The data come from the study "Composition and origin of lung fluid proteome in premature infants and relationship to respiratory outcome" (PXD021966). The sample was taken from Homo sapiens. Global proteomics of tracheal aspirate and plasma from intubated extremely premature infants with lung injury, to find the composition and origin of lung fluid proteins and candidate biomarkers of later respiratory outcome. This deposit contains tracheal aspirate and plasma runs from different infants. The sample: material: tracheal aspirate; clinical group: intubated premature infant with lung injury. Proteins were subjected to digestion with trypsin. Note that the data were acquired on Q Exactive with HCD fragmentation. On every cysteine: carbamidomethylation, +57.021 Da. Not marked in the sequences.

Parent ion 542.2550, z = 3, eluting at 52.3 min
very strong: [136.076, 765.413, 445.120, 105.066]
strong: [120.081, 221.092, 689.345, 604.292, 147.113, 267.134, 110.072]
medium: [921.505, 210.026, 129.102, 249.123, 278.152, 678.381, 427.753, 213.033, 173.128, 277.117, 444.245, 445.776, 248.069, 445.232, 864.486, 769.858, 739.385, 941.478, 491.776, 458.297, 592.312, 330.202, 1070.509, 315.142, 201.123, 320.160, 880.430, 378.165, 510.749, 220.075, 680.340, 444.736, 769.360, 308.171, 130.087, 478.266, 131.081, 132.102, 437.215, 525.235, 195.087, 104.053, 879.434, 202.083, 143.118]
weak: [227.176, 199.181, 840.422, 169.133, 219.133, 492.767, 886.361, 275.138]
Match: SCGIHETTFNSIMK (prob. 99%)
Elemental formula: C68H109N19O23S2; Error: +2.9 ppm; Specificity: one end was not made by the enzyme; Residues whose order the peaks leave open: G3-I4, S11-I12
Peak assignments:
immonium M 104.053
immonium H 110.072
immonium F 120.081
y1-18 129.102
y1-17 130.087
y1 147.113
a2 220.075
b2 248.069
y2 278.152
internal GIH 308.171
internal GIHE 437.215
y4 478.266
y5 592.312
y10^2 604.292
y12-18^2 680.340
y12^2 689.345
y6 739.385
y13^2 769.360
y13^2 iso1 769.858
y7 840.422
b8 886.361
y8 941.478
y9 1070.509